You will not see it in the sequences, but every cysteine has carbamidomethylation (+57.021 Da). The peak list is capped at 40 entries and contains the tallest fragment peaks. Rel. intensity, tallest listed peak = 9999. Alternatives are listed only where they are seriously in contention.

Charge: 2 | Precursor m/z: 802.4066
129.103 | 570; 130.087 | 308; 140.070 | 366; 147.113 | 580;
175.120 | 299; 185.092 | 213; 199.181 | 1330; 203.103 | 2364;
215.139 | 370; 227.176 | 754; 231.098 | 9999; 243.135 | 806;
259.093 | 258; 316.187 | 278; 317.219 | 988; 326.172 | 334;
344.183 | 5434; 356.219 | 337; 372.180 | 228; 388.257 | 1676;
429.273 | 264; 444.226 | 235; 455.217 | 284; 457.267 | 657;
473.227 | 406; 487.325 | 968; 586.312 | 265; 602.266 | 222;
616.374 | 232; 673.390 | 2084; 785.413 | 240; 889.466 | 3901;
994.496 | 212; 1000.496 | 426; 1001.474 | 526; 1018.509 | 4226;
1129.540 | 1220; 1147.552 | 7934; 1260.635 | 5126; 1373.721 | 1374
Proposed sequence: TEIIEESEGEVAGLK
Certainty: 0.50
Also possible: TEIIEESEGEVAGIK (confidence 0.50)
Annotation (top candidate): 231.098: b2+; 1147.552: y11+; 344.183: b3+; 1260.635: y12+; 1018.509: y10+; 889.466: y9+; 203.103: a2+; 673.390: y7+; 388.257: y4+; 1373.721: y13+; 199.181: internal II-CO; 1129.540: y11-H2O+; 317.219: y3+; 487.325: y5+; 243.135: internal EI; 227.176: internal II; 457.267: b4+; 147.113: y1+; 129.103: y1-H2O+; 1001.474: y10-NH3+; 1000.496: y10-H2O+; 215.139: internal EI-CO; 356.219: internal EII; 326.172: b3-H2O+; 130.087: y1-NH3+; 316.187: a3+; 586.312: b5+; 429.273: a4+; 259.093: internal EE; 785.413: y8-NH3+; 616.374: y6+; 372.180: internal IEE

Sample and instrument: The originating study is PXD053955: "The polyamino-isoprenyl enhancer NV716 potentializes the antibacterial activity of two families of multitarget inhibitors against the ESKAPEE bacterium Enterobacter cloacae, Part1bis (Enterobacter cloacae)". The sample originates from Enterobacter cloacae. The peptides result from digestion with trypsin. These spectra were measured on Q Exactive Plus. The software merged each recognised isotope cluster into one peak at charge 1.